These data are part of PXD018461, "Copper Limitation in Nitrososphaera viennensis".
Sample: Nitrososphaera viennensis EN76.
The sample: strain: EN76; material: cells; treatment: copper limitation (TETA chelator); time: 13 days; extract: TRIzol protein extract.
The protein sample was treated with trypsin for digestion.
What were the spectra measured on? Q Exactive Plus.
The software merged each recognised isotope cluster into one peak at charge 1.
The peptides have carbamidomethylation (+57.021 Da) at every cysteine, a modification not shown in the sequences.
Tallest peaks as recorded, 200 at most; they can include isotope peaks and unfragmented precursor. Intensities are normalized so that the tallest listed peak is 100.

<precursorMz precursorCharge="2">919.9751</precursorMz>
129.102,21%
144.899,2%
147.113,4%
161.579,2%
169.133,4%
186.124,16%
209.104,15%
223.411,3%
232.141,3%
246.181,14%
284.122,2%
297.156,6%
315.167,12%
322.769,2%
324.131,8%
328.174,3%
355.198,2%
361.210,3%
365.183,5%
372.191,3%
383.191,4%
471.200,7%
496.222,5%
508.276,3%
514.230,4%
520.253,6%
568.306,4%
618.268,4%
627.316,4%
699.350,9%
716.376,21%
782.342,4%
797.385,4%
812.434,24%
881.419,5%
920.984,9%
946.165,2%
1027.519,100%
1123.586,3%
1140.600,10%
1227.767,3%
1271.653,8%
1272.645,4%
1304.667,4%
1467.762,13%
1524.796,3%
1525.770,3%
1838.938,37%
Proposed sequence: GKEGPVMIPVDHAFDVK
How sure: confident, 99%
Mods: none
Molecular formula: C83H131N21O24S
Monoisotopic mass: 1837.9397 Da
Error: -2.2 ppm
Backbone bonds with an ion: 11 of 16
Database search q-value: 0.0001
From protein: Putative translation elongation factor EF Tu-like protein (NVIE_000500, A0A060HF29)
Position in protein: 135-151
Neutral mass: 1837.936 Da
Order taken from the database: G1-K2, P5-V6, P9-D11, H12-A13
Peaks accounted for:
147.113	y1
246.181	y2
361.210	y3
508.276	y4
716.376	y6
1027.519	y9
1140.600	y10
1271.653	y11
1467.762	y13
1524.796	y14
186.124	b2
315.167	b3
372.191	b4
568.306	b6
699.350	b7
812.434	b8
1123.586	b11
797.385	b15^2
129.102	y1-18
627.316	y11-18^2
297.156	b3-18
1838.938	precursor
209.104	HA internal
284.122	EGP internal
324.131	DHA internal
383.191	EGPV internal
471.200	DHAF internal
520.253	PVDHA internal